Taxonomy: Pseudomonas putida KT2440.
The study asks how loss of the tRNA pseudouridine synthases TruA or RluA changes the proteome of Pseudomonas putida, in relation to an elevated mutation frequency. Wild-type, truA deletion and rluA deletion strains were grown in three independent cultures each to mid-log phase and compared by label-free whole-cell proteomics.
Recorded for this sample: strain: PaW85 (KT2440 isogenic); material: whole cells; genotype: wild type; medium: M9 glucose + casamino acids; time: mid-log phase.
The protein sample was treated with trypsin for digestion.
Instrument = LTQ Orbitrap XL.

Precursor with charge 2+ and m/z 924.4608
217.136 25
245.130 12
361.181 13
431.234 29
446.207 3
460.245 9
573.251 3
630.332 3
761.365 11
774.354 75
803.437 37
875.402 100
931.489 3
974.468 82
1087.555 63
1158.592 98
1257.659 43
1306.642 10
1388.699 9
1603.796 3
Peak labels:
| m/z | ion |
|---|---|
| 217.136 | a2 |
| 245.130 | b2 |
| 431.234 | y4 |
| 573.251 | b6-H2O |
| 761.365 | b8 |
| 774.354 | y7 |
| 875.402 | y8 |
| 974.468 | y9 |
| 1087.555 | y10 |
| 1158.592 | y11 |
| 1257.659 | y12 |
| 1388.699 | y13 |
| 1603.796 | y16 |
Ranked matches:
* MIAGSMVALVTPMDAQGR [0.99]
Modified residues: none | Elemental formula: C77H134N22O24S3 | Calculated mass: 1846.9103 Da | Precursor error: -1.8 ppm | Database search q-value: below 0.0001 | Protein match: 4-hydroxy-tetrahydrodipicolinate synthase (dapA, Q88NH2) | Residues: 1-18 | Precursor neutral mass: 1846.907 Da